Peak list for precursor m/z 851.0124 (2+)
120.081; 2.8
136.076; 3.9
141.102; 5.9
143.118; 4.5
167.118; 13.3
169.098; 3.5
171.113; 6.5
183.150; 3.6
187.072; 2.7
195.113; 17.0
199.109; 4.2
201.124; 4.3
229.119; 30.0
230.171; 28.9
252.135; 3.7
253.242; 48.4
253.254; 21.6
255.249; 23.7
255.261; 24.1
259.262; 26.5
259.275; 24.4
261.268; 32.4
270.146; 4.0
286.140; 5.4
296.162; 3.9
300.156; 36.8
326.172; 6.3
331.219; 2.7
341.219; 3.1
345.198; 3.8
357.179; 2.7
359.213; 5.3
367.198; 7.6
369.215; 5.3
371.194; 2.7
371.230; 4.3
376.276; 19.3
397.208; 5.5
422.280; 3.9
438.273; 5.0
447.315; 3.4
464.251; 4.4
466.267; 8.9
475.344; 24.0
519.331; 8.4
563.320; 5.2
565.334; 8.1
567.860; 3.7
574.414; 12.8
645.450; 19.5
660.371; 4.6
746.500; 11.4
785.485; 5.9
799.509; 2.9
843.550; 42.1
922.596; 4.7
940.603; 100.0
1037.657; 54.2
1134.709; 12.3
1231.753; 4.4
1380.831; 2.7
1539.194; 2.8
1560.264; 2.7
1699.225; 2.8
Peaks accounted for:
376.276	y1
475.344	y2
574.414	y3
645.450	y4
746.500	y5
843.550	y6
940.603	y7
1037.657	y8
519.331	y8++
1134.709	y9
567.860	y9++
1231.753	y10
229.119	b2
300.156	b3
922.596	y7-H2O
201.124	a2
141.102	internal AP-CO
143.118	internal AV-CO
167.118	internal PP-CO
169.098	internal AP
171.113	internal AV
187.072	internal DA
195.113	internal PP
199.109	internal PT
252.135	internal PTA-H2O
270.146	internal PTA
286.140	internal DAV
296.162	internal PPT
357.179	internal DAVA
367.198	internal PPTA
369.215	internal PTAV
371.230	internal TAVV
464.251	internal PPPTA
466.267	internal PPTAV
563.320	internal PPPTAV
565.334	internal PPTAVV
230.171	tag ion
Assignment: LDAVAPPPPPTAVVK[TMT6plex] (near certain, 99%)
Modified residues: a TMT 6/10/11-plex tag on K15 | Calculated mass: 1700.0075 Da | Explained intensity: 66% | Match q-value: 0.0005 | Protein match: NAD(P) transhydrogenase, mitochondrial (MGAL_10B079845, A0A8B6HSX3) | Observed mass: 1700.010 Da | Order not shown by the fragments: L1-D2, V4-A5

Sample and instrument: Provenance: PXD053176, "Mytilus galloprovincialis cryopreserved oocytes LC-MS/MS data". The sample is from Mytilus galloprovincialis. Conditions of this sample: material: oocytes; multiplexed conditions: seawater control, DMSO 1.5 M, ethylene glycol 1.5 M, each cryoprotectant with flash freezing or monitored slow freezing; fraction: 4. Protease used: trypsin. Which instrument? LTQ Orbitrap Elite.